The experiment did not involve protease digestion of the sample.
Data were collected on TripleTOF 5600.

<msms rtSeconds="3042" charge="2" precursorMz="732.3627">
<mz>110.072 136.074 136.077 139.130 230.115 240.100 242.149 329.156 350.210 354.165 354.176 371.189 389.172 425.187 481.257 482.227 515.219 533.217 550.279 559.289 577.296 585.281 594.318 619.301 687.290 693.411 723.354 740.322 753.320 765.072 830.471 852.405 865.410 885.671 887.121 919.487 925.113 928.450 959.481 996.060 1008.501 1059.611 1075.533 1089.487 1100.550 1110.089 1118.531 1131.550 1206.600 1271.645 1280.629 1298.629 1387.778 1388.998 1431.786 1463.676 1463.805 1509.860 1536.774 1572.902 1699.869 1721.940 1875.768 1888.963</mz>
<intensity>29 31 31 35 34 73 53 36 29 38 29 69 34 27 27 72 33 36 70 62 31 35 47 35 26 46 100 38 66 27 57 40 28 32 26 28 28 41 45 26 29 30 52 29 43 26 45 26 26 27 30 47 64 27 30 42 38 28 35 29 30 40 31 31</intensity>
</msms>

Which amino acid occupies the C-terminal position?
Phenylalanine (F).

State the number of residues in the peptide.
It has 12 residues.

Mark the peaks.
329.156	y2
753.320	y6
852.405	y7
1206.600	y10
371.189	b3
1298.629	b11
1075.533	y9-H2O
240.100	b2-H2O
354.165	b3-NH3
482.227	b4-NH3
594.318	b5-H2O
959.481	b8-H2O
1118.531	b10-NH3
559.289	b10-H2O^2
1280.629	b11-H2O
230.115	a2
723.354	parent-H2O^2
110.072	Imm-H
136.077	Imm-Y

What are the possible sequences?
QELQIVHETGYF - 99%

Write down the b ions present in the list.
b3 and b11.

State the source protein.
Krueppel-like factor 6 (KLF6, Q99612), residues 11 to 22.

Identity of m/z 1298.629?
Peak at m/z 1298.629, assigned b11: the first 11 residues (QELQIVHETGY), charge 1+.